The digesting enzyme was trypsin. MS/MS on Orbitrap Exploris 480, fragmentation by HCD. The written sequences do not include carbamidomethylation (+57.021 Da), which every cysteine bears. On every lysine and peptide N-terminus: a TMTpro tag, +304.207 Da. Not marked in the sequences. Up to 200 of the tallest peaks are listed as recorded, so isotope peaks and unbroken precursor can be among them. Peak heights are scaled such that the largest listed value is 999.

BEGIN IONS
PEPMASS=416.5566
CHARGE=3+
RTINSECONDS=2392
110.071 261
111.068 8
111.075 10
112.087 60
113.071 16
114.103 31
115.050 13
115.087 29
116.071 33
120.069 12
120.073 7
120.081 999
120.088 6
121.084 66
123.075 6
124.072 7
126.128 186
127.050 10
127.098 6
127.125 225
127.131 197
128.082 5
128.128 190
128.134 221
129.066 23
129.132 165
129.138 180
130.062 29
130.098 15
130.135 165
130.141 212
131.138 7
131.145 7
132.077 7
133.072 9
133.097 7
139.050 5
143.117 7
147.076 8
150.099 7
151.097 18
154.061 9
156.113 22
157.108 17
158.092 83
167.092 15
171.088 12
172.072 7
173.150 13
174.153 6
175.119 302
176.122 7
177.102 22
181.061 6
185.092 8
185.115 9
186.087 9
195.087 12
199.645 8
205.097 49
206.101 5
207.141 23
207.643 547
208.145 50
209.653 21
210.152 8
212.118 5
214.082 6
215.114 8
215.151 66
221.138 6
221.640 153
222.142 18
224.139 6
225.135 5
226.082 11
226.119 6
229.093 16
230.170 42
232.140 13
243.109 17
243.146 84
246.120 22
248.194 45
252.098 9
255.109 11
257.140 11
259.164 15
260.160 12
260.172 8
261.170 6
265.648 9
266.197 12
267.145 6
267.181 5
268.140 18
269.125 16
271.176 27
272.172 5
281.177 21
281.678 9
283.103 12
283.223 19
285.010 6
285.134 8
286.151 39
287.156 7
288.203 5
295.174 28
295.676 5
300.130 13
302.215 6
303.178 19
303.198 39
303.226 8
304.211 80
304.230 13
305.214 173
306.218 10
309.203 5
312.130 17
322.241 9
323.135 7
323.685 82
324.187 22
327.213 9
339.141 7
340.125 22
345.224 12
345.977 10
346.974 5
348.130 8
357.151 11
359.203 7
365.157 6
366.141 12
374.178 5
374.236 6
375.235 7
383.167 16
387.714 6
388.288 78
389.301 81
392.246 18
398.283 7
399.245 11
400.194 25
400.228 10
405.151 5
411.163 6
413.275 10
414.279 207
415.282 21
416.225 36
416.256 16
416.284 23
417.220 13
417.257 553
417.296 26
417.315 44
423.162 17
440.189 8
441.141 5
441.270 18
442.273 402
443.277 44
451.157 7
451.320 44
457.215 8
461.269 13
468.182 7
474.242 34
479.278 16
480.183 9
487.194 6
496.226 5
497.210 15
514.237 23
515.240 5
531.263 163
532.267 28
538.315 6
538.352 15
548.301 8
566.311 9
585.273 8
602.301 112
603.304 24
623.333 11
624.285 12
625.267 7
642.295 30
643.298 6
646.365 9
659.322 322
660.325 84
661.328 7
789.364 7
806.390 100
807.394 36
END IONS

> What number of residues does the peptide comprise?
Length: 9 residues.

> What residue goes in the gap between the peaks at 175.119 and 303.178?
The match is glutamine (Q): gap 128.059, residue mass 128.059.

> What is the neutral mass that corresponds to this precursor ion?
1246.648 Da, where the mass equals 3 times (m/z − 1.00728).

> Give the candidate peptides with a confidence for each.
HFGAGGNQR
Posterior probability: 99%

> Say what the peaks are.
175.119	y1
303.178	y2
474.242	y4
531.263	y5
602.301	y6
659.322	y7
806.390	y8
442.273	b1
221.640	b1^2
295.174	b2^2
646.365	b3
323.685	b3^2
359.203	b4^2
387.714	b5^2
157.108	y1-H2O
158.092	y1-NH3
286.151	y2-NH3
400.194	y3-NH3
457.215	y4-NH3
514.237	y5-NH3
585.273	y6-NH3
642.295	y7-NH3
789.364	y8-NH3
414.279	a1
115.050	int GG
129.066	int GA
172.072	int GN
177.102	int FG-CO
186.087	int GAG
205.097	int FG
215.114	int NQ-CO
229.093	int GGN
243.109	int NQ
300.130	int GNQ
357.151	int GGNQ
110.071	imm. H
112.087	imm. R-NH3
120.081	imm. F
305.214	tag ion
126.128	reporter
127.125	reporter
127.131	reporter
128.128	reporter
128.134	reporter
129.132	reporter
129.138	reporter
130.135	reporter
130.141	reporter
131.138	reporter
131.145	reporter
111.075	imm. H isotope
121.084	imm. F isotope
176.122	y1 isotope
206.101	int FG isotope
222.142	b1^2 isotope
287.156	y2-NH3 isotope
295.676	b2^2 isotope
306.218	tag ion isotope
324.187	b3^2 isotope
415.282	a1 isotope
443.277	b1 isotope
515.240	y5-NH3 isotope
532.267	y5 isotope
603.304	y6 isotope
643.298	y7-NH3 isotope
660.325	y7 isotope
661.328	y7 2nd isotope
807.394	y8 isotope

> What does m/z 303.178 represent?
m/z 303.178 is due to y2, that is, the last 2 residues (QR), charge 1+.